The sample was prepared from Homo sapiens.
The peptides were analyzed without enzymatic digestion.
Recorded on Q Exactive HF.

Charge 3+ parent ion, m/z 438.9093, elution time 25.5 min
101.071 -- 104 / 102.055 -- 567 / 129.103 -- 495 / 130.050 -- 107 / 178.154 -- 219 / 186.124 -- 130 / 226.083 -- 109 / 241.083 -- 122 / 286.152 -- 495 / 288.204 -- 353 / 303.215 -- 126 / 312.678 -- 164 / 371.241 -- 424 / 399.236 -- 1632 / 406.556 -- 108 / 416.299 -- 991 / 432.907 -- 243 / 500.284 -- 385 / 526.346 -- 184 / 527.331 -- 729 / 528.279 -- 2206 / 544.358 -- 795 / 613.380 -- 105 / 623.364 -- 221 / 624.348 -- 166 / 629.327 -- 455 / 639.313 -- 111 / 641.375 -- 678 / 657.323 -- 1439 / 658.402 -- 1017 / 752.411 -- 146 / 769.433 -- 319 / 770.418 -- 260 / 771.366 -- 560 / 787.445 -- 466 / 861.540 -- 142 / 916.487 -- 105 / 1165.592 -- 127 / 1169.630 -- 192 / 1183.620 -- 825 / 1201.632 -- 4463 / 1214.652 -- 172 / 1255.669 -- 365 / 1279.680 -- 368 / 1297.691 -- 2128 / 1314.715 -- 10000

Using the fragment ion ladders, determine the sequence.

A neutral mass of 1313.706 Da follows from the precursor at m/z 438.9093 with charge 3+.

Reading from the C-terminal end, the y series starts at water plus a proton (19.018):
y2 288.204: +269.186 = maybe L/I + R; order not shown
y3 416.299: +128.095 = K
y4 544.358: +128.059 = Q
y5 658.402: +114.044 = N
y6 787.445: +129.043 = E
y7 916.487: +129.042 = E
Mass difference, last y ion to MH+: 398.23 = a gap that this step does not resolve

b ions, from the N-terminus, starting at a proton (1.007):
b2 286.152: +285.145 = maybe E + R, or V + W; order not shown
b3 399.236: +113.084 = L/I
b4 528.279: +129.043 = E
b5 657.323: +129.044 = E
b6 771.366: +114.043 = N
b? 1183.620: +412.254 = a gap that this step does not resolve
What remains between the final b ion and the whole peptide (MH+, less water)? 113.08 = L/I

Between the cleavages of b 1183.620 and y 288.204, by the precursor mass: 156.10 = R

The steps fix (285.145 Da)LEENQKRL, where a mass stands for residues that they leave open. L stands for leucine or isoleucine, which have the same mass.

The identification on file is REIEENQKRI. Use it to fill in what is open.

RE weighs 285.144, for the gap of 285.145.
Whole peptide: calculated 1313.705 Da, measured 1313.706.

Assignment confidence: very high
Fragment matches:
1314.715 p
528.279 b4
399.236 b3
657.323 b5
658.402 y5
416.299 y3
1183.620 b9
544.358 y4
527.331 y4-NH3
641.375 y5-NH3
102.055 immonium E
771.366 b6
286.152 b2
787.445 y6
629.327 a5
371.241 a3
500.284 a4
288.204 y2
769.433 y6-H2O
770.418 y6-NH3
432.907 p-H2O³⁺
526.346 y4-H2O
639.313 b5-H2O
916.487 y7
101.071 immonium Q